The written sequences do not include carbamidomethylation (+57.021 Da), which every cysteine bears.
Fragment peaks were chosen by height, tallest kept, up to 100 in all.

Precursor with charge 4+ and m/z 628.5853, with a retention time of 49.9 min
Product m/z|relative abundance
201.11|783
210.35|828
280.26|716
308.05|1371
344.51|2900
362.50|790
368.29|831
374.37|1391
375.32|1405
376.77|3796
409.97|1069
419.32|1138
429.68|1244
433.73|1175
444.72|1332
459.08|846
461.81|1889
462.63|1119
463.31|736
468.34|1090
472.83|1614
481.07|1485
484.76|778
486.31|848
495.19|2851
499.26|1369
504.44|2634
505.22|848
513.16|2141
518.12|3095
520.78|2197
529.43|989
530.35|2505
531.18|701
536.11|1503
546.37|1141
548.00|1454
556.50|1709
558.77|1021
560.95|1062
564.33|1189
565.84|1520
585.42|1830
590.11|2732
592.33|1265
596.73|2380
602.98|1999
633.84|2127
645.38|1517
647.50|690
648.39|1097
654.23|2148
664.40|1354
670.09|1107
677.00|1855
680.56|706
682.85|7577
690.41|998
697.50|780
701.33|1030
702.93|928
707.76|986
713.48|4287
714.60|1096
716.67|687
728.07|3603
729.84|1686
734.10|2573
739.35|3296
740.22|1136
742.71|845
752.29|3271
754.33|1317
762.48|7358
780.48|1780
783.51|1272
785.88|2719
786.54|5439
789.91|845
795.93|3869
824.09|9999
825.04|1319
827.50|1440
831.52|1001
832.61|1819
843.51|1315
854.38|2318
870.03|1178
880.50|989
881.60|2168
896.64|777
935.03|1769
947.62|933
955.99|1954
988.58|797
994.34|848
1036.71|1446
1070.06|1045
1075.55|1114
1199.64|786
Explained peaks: y3 374.37 | y5 546.37 | y6 645.38 | y8 831.52 | y9 2+ 484.76 | y13 2+ 682.85 | y14 2+ 739.35 | y15 2+ 795.93 | y16 2+ 824.09 | y17 2+ 880.50 | y21 3+ 762.48 | b4 486.31 | b6 752.29 | b6 2+ 376.77 | b8 2+ 461.81 | b9 2+ 518.12 | b20 3+ 713.48
Ranked matches:
* (+27.99)-KAEEEHLGILGPQLHADVGDKVK 0.60
* K(+27.99)AEEEHLGILGPQLHADVGDKVK 0.15
Positional isomers that this scan does not fully resolve.
Measured neutral mass: 2510.312 Da

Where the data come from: organism=Homo sapiens. Sample conditions: material: blood plasma, immunodepleted of 14 abundant proteins. Protein cleavage by trypsin. Instrument: LTQ Orbitrap Elite; fragmentation: CID. The fragment scans are low resolution (about ±0.5 m/z).